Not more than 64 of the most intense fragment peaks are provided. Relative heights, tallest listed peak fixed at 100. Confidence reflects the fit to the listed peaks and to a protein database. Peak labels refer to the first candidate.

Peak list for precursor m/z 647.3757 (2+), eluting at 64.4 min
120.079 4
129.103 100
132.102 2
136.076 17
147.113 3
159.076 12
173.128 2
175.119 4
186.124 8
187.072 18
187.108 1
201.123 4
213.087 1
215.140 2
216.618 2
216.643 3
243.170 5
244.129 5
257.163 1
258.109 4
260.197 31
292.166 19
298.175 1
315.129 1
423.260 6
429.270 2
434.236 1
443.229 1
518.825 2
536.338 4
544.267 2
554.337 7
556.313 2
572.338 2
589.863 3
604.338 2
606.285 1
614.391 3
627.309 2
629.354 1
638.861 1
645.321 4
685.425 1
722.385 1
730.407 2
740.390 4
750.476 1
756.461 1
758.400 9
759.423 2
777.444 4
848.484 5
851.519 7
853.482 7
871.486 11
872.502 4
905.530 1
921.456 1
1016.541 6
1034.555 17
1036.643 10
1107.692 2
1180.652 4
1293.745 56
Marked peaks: y1 (132.102) | y2 (260.197) | y3 (423.260) | y4 (536.338) | y6 (750.476) | y7 (851.519) | y9 (1036.643) | y9^2 (518.825) | y10 (1107.692) | y10^2 (554.337) | y11^2 (589.863) | b2 (187.072) | b3 (258.109) | b4 (315.129) | b5 (443.229) | b6 (544.267) | b7 (645.321) | b8 (758.400) | b9 (871.486) | b10 (1034.555) | y2-NH3 (243.170) | b7-H2O (627.309) | b8-H2O (740.390) | b9-H2O (853.482) | b10-H2O (1016.541) | a2 (159.076) | a8 (730.407) | precursor-NH3^2 (638.861) | precursor (1293.745) | int. GK (186.124) | int. TI (215.140) | int. AGK (257.163) | int. YK (292.166) | int. TTIL (429.270) | immonium Y (136.076)
Match: DAAGKTTILYKL
Confidence in the match: 0.99
Could also be: none
Elemental formula: C59H100N14O18
Theoretical neutral mass: 1292.7340 Da
Error: +2.2 ppm
Backbone bonds with an ion: 11 of 11
Observed mass: 1292.737 Da
Residues whose order the peaks leave open: none

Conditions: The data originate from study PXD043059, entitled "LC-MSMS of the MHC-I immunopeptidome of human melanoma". organism=Homo sapiens. Sample conditions: extract: MHC class I immunoprecipitated peptides. Which protease was used? None; the peptides were measured undigested. Which instrument? orbitrap.